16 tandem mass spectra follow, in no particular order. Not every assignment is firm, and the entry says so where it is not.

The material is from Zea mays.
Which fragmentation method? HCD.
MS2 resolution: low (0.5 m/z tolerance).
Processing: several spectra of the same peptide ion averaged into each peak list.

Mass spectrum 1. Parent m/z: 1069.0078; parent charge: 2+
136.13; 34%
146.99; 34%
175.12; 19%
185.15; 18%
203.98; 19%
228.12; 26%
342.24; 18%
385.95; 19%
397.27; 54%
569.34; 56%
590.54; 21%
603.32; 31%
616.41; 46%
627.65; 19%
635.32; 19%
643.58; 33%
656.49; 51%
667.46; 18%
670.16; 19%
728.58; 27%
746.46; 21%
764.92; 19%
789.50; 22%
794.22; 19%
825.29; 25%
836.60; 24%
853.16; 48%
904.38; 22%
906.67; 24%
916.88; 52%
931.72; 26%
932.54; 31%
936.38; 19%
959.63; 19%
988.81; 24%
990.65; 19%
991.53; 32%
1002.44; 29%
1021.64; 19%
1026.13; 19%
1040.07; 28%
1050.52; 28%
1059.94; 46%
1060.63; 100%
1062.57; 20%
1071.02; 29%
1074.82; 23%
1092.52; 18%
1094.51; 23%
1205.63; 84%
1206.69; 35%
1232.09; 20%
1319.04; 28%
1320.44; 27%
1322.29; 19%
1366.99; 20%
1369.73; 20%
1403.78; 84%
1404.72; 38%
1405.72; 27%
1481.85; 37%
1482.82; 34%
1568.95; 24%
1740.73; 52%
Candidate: RPVYTEASSVDYLSGDSYK
Chance of being right: 99%
Not ruled out: n/a
Backbone bonds with an ion: 8 of 18
Identified fragments: b11 1205.63, y5 569.34, y3 397.27, b16 1740.73, y6 656.49, prec-H2O++ 1059.94, b13 1481.85, b11 13C 1206.69, b13 13C 1482.82, y1 146.99, Imm-Y 136.13, b9 991.53, y8 932.54, b11++ 603.32, b14 1568.95, b8 904.38, a7 789.50, b6 746.46, a10 1062.57

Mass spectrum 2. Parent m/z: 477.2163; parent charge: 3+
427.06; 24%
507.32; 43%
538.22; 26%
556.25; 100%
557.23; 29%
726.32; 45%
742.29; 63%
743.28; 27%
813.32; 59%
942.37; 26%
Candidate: TAEDAEAWHSQGK
Chance of being right: 90%
Not ruled out: n/a
Backbone bonds with an ion: 5 of 12
Protein match: Pyruvate, phosphate dikinase 1, chloroplastic (PPDK1, P11155)
Identified fragments: y5 556.25, y6 742.29, y7 813.32, y9++ 507.32, y5 13C 557.23, y6 13C 743.28, y8 942.37, y5-H2O 538.22

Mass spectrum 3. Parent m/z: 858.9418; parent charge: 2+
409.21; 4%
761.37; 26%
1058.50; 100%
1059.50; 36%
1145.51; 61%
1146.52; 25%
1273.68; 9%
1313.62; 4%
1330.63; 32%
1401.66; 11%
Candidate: TLTAGQSPTVVDTDVGR
Chance of being right: 90%
Not ruled out: n/a
Backbone bonds with an ion: 6 of 16
Identified fragments: y10 1058.50, y11 1145.51, y10 13C 1059.50, y13 1330.63, y7 761.37, y11 13C 1146.52, y14 1401.66, y12 1273.68, y13-NH3 1313.62

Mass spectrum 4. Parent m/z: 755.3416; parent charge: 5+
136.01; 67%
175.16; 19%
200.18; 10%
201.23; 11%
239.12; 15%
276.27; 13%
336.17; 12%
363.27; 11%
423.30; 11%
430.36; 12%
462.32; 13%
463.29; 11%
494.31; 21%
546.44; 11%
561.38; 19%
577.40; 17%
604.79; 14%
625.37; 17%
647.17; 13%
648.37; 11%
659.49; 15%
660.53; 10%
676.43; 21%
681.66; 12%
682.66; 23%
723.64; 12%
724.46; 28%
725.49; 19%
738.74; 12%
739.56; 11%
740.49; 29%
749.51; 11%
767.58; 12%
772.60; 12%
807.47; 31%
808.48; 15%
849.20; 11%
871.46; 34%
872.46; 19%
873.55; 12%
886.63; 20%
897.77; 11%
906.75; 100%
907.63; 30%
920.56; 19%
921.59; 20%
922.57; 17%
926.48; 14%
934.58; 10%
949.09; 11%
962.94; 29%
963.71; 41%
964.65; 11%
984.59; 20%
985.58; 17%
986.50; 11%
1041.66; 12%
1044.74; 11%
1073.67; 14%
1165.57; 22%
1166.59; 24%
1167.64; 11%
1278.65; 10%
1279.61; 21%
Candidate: THLGHLLNPGDHALGYDLYGANLNDDDMDMAM(ox)TR
Chance of being right: 95%
Not ruled out: n/a
Backbone bonds with an ion: 20 of 33
Identified fragments: b17++ 906.75, Imm-Y 136.01, y7 871.46, y6 740.49, b13++ 682.66, b22++ 1165.57, y4 494.31, b8 886.63, y7 13C 872.46, y1 175.16, y5 625.37, b2 239.12, b6 659.49, y2 276.27, b12++ 647.17, b7 772.60, b15++ 767.58, b16++ 849.20, b19++ 1044.74, y8 986.50, b5 546.44, b17-H2O++ 897.77, y3 423.30

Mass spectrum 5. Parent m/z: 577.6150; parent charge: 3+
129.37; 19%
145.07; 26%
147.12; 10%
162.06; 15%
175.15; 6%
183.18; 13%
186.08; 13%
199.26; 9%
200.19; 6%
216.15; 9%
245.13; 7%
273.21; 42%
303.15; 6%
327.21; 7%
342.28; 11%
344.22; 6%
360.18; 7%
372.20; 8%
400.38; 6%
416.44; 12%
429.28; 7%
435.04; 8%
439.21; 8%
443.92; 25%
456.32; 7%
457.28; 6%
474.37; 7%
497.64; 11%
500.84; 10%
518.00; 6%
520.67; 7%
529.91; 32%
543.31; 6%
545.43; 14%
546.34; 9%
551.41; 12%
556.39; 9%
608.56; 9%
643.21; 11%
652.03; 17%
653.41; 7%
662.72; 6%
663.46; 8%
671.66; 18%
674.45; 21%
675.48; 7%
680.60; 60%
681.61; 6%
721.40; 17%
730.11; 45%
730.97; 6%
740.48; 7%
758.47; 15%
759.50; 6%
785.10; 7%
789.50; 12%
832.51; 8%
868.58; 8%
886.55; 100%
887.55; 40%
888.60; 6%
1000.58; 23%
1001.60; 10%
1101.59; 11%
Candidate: SGQVGSNTNPDEELRK
Chance of being right: 99%
Not ruled out: n/a
Backbone bonds with an ion: 14 of 15
Identified fragments: y7 886.55, y12++ 680.60, y13++ 730.11, b3 273.21, y7 13C 887.55, b2 145.07, y7++ 443.92, y8 1000.58, y5 674.45, y11++ 652.03, y4 545.43, y3 416.44, y9++ 551.41, y6 789.50, y9 1101.59, y1 147.12, y8 13C 1001.60, y8++ 500.84, y10++ 608.56, y11+++ or y7-H2O++ 435.04, y7-H2O 868.58, b4 372.20, y14-H2O++ 785.10, y5 13C 675.48, b5 429.28, a3 245.13, y2 303.15, a4 344.22

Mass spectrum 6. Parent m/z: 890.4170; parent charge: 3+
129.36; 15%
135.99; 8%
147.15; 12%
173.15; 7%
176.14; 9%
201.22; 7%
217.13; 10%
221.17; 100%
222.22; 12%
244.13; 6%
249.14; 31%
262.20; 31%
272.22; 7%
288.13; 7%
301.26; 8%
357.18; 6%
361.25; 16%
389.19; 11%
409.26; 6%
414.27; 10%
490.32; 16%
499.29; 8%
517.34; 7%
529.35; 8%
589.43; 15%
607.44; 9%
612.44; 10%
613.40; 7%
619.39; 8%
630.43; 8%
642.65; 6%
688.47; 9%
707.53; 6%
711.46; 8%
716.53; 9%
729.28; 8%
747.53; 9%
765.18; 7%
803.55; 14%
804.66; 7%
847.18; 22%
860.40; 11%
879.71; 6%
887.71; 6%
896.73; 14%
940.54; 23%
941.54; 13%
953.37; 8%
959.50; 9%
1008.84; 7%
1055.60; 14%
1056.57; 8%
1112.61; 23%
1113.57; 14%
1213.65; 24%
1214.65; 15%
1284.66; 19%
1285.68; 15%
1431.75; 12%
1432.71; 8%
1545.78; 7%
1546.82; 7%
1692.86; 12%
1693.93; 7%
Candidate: TFTDGDQLVFNFATGN(deam)HDVVEVDK
Chance of being right: 99%
Not ruled out: n/a
Backbone bonds with an ion: 17 of 23
Identified fragments: a2 221.17, y2 262.20, b2 249.14, y11 1213.65, y10 1112.61, y8 940.54, y15++ 847.18, y12 or y23++ 1284.66, y4 490.32, y3 361.25, y11 13C 1214.65, y5 589.43, y7 803.55, y9 1055.60, y16++ 896.73, y10 13C 1113.57, y8 13C 941.54, y15 1692.86, y1 147.15, y13 1431.75, b8-H2O 860.40, y11++ 607.44, y6 688.47, y13++ 716.53, b9-H2O 959.50, b13++ 729.28, y13 13C 1432.71, y9 13C 1056.57, b6-H2O 619.39, y17++ 953.37, y14 1545.78, y7 13C 804.66, y14 13C 1546.82, y15 13C 1693.93, y2-H2O 244.13, y13-H2O++ 707.53, y16-H2O++ 887.71

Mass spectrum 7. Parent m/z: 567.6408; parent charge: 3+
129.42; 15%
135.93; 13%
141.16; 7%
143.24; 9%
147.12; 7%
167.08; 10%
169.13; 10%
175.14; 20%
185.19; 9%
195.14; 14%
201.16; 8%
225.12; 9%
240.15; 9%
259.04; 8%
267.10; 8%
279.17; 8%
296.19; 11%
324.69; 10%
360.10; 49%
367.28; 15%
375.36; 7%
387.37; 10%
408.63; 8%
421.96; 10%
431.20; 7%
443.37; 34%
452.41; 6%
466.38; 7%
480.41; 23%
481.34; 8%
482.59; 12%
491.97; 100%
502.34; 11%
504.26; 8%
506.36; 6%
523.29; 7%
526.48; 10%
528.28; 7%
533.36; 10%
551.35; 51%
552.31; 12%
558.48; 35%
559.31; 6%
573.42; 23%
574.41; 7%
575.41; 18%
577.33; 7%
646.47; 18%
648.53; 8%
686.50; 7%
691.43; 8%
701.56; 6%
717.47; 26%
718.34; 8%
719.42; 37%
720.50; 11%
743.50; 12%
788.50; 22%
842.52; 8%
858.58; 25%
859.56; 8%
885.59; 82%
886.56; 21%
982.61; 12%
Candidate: SHAALAPAPPAAAAELSR
Chance of being right: 99%
Not ruled out: n/a
Backbone bonds with an ion: 15 of 17
Identified fragments: y10++ 491.97, y9 885.59, b6 551.35, b8++ 360.10, b8 719.42, y9++ 443.37, y7 717.47, b5 480.41, y8 788.50, y9 13C 886.56, y1 175.14, y6 646.47, y5 575.41, b4 367.28, y10 982.61, b6 13C 552.31, b3 296.19, b6-H2O 533.36, b7++ 324.69, b2 225.12, a8 691.43, b7 648.53, y4 504.26, y7 13C 718.34, b5 13C 481.34, y3 375.36, b12++ 528.28, a5 452.41

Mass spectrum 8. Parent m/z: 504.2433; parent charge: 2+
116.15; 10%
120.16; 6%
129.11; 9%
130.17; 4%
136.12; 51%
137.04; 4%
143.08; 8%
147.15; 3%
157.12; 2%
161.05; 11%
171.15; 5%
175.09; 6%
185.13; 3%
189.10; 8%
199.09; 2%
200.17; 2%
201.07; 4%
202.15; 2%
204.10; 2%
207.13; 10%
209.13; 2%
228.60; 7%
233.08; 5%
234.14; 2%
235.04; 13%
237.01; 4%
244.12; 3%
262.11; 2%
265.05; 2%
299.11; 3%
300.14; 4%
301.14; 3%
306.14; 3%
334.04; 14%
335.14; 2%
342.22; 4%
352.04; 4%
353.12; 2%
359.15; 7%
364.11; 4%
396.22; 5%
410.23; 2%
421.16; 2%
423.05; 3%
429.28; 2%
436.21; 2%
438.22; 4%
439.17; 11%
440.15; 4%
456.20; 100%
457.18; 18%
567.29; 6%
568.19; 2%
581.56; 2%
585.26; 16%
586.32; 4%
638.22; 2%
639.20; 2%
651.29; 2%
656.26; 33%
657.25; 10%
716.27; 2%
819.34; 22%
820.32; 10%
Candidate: STYAEPPSR
Chance of being right: 99%
Not ruled out: n/a
Backbone bonds with an ion: 7 of 8
Identified fragments: y4 456.20, Imm-Y 136.12, y6 656.26, y7 819.34, y4 13C 457.18, y5 585.26, b3-H2O 334.04, a2 161.05, y4-NH3 439.17, y7 13C 820.32, y6 13C 657.25, b2 189.10, y3 359.15, y4++ 228.60, y5-H2O 567.29, y1 175.09, b2-H2O 171.15, b3 352.04, y3-NH3 342.22, y4-H2O 438.22, y5 13C 586.32, y4-NH3 13C 440.15, b4 423.05, y2-H2O 244.12, y1-H2O 157.12, y2 262.11, y6-NH3 639.20

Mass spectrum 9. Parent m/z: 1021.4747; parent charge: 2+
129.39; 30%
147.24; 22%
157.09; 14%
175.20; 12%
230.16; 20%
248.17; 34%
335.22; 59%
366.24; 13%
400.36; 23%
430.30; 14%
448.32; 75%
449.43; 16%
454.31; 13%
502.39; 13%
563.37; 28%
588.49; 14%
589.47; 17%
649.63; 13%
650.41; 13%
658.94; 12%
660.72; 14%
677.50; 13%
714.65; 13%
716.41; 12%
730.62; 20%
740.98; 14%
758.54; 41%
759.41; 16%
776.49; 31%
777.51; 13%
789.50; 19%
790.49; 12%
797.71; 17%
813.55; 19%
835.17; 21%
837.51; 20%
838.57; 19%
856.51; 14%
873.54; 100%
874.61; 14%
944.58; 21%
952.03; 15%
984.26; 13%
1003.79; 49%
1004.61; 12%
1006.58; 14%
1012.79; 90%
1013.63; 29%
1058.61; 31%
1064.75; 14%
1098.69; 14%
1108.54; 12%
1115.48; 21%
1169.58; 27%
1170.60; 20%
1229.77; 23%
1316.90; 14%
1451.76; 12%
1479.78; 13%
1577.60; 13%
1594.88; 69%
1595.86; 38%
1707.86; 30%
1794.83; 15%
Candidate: RGGESTGIDANGNSYDLSTK
Chance of being right: 99%
Not ruled out: n/a
Backbone bonds with an ion: 14 of 19
Identified fragments: b9 873.54, prec-H2O++ 1012.79, y4 448.32, b16 1594.88, y3 335.22, b8 758.54, b16 13C 1595.86, y2 248.17, b11 1058.61, b17 1707.86, a1 or y1-H2O 129.39, y5 563.37, y11 1169.58, b13 1229.77, b4 400.36, y1 147.24, b12 1115.48, b10 944.58, y11 13C 1170.60, a8 730.62, y7 813.55, b8 13C 759.41, y4 13C 449.43, b18 1794.83, y4-H2O 430.30, b9-NH3 856.51, b6 588.49, b9 13C 874.61, b14 1316.90, y10 1098.69, b15 1479.78, b14++ 658.94, a15 1451.76

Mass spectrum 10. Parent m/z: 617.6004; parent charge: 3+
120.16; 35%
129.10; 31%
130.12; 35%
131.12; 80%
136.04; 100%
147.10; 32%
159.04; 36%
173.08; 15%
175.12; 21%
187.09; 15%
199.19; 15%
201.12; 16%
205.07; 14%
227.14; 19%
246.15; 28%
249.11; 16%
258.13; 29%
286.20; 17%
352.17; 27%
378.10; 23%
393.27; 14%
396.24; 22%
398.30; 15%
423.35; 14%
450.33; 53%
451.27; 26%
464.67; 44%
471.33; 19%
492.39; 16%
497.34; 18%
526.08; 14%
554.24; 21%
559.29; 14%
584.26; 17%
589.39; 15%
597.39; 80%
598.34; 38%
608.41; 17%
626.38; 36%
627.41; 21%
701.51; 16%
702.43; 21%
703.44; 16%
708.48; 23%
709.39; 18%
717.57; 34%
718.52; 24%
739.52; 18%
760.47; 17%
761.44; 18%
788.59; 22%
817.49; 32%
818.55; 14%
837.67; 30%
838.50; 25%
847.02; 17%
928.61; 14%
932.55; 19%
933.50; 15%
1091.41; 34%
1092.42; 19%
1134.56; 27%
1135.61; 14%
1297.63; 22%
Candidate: SAEEHYSDDGYFGFVK
Chance of being right: 99%
Not ruled out: n/a
Backbone bonds with an ion: 11 of 15
Identified fragments: Imm-Y 136.04, a2 131.12, y5 597.39, y4 450.33, y5 13C 598.34, b2 159.04, y1-NH3 130.12, Imm-F 120.16, b10 1091.41, y7 817.49, y1 147.10, y1-H2O 129.10, y2 246.15, y10 1134.56, y11 1297.63, b5 554.24, y8 932.55, b10 13C 1092.42, y14++ 847.02, y6 760.47, b12++ 701.51, y3 393.27, y10 13C 1135.61, y7 13C 818.55

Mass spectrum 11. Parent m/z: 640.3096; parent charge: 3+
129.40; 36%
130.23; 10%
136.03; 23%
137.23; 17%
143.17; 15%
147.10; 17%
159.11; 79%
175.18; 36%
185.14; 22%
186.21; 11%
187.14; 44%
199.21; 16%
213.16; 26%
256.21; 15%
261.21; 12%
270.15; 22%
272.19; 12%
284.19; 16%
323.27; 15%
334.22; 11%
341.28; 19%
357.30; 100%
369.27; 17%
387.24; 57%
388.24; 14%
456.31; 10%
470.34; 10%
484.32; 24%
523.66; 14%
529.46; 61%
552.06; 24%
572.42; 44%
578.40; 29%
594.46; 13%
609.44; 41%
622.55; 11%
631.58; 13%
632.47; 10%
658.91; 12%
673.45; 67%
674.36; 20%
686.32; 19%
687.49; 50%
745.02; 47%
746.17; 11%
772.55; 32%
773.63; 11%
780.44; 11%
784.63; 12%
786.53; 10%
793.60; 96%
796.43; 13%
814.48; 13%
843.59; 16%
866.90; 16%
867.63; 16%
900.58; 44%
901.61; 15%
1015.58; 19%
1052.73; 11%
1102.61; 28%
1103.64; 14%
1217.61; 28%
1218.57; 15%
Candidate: SVFPDGVDSDGAVTGKPDR
Chance of being right: 99%
Not ruled out: n/a
Backbone bonds with an ion: 15 of 18
Identified fragments: y16++ 793.60, a2 159.11, y6 673.45, y16+++ 529.46, y3 387.24, y14++ 687.49, y15++ 745.02, y5 572.42, y9 900.58, b2 187.14, y12++ 609.44, y1 175.18, y7 772.55, y12 1217.61, y11 1102.61, y11++ 552.06, y10 1015.58, y3-H2O 369.27, y17++ 866.90, y8 843.59, y12 13C 1218.57, y9 13C 901.61, y3 13C 388.24, y11 13C 1103.64, y2-H2O 272.19, y13++ 658.91, y7 13C 773.63, b3 334.22

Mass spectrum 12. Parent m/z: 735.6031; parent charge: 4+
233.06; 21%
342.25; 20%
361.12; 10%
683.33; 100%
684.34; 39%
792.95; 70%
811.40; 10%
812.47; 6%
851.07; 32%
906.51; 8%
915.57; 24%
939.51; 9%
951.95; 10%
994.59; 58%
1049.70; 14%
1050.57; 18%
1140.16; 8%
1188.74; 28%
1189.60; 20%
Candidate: TIGYEPYQSAELSDSEDDKKPPAGSVR
Chance of being right: 90%
Not ruled out: n/a
Backbone bonds with an ion: 9 of 26
Identified fragments: y7 683.33, y22+++ 792.95, y19++ 994.59, y7 13C 684.34, y16++ 851.07, y22++ 1188.74, y17++ 915.57, y7++ 342.25, y20-H2O++ 1049.70, y3 361.12, y8 811.40, y9 939.51, y21++ 1140.16, y17-H2O++ 906.51

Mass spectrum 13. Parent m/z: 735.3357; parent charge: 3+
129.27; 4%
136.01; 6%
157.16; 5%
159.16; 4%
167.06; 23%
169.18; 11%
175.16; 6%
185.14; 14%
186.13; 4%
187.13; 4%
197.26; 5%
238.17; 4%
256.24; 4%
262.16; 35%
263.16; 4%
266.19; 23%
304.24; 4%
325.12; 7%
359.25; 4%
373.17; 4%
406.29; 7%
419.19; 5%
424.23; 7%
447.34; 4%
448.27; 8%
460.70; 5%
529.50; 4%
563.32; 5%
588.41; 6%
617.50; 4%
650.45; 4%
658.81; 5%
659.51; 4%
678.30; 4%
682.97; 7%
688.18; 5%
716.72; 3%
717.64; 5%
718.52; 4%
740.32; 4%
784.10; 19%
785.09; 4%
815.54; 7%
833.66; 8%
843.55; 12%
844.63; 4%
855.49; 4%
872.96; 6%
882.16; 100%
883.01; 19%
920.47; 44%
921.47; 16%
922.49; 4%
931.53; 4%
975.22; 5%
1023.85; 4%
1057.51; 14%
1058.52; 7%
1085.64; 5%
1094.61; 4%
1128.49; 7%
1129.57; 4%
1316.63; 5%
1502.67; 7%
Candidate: SAPSVPVSYSTAHPMEDADSR
Chance of being right: 99%
Not ruled out: n/a
Backbone bonds with an ion: 14 of 20
Identified fragments: y16++ 882.16, y8 920.47, y2 262.16, y14++ 784.10, y8 13C 921.47, y9 1057.51, y4 448.27, y10 1128.49, b5-H2O 424.23, b4-H2O 325.12, y1 175.16, y16-H2O++ 872.96, y12 1316.63, y12++ 658.81, y18++ 975.22, y5 563.32, y1-H2O 157.16, y8++ 460.70, y13++ 740.32, b2 159.16, b3 256.24, y17++ 931.53, b3-H2O 238.17, y3-H2O 359.25

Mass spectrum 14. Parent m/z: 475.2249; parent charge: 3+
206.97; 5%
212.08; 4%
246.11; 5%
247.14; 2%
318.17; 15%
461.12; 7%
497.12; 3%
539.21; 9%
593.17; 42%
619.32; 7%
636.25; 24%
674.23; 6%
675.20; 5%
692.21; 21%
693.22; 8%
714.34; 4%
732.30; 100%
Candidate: VPNHEDPPESFR
Chance of being right: 60%
Not ruled out: n/a
Identified fragments: y6 732.30, b6 692.21, y5++ 318.17, b6 13C 693.22, b6-H2O 674.23, y6-H2O 714.34

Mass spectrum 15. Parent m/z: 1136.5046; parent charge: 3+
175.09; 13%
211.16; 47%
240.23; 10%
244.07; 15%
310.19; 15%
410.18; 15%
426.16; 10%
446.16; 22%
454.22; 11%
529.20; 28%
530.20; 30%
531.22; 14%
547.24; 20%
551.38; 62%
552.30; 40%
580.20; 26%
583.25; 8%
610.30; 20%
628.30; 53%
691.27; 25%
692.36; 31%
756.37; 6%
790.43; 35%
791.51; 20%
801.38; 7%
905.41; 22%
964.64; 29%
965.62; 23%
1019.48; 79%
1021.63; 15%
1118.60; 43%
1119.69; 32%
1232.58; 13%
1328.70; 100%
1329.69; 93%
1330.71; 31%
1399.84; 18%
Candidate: SDDQTVQEFGGDSLDADEVAPLVNDVQDDSAR
Chance of being right: 90%
Not ruled out: n/a
Backbone bonds with an ion: 10 of 31
Identified fragments: y12 1328.70, y12 13C 1329.69, y9 1019.48, b6-H2O 628.30, y10 1118.60, y7 790.43, y10 13C 1119.69, b5-NH3 530.20, b5-H2O 529.20, y6 691.27, y8 905.41, b4 446.16, y7 13C 791.51, b5 547.24, y13 1399.84, y19++ 1021.63, b5-NH3 13C 531.22, y1 or a2 175.09, b7-H2O 756.37

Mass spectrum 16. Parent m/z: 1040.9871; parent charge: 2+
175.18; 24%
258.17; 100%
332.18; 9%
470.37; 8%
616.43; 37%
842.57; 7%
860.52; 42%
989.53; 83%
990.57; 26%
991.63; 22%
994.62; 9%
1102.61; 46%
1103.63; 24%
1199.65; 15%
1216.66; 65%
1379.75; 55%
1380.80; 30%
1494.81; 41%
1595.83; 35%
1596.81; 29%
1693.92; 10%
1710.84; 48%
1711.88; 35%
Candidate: SVAIDTDYNLEEDEQLAR
Chance of being right: 99%
Not ruled out: n/a
Backbone bonds with an ion: 11 of 17
Identified fragments: b3 258.17, y8 989.53, y10 1216.66, y11 1379.75, y14 1710.84, y9 1102.61, y7 860.52, y12 1494.81, y5 616.43, y13 1595.83, y14 13C 1711.88, y11 13C 1380.80, y13 13C 1596.81, y8 13C 990.57, y1 175.18, y9 13C 1103.63, y10-NH3 1199.65, y14-NH3 1693.92, y4-NH3 470.37, y7-H2O 842.57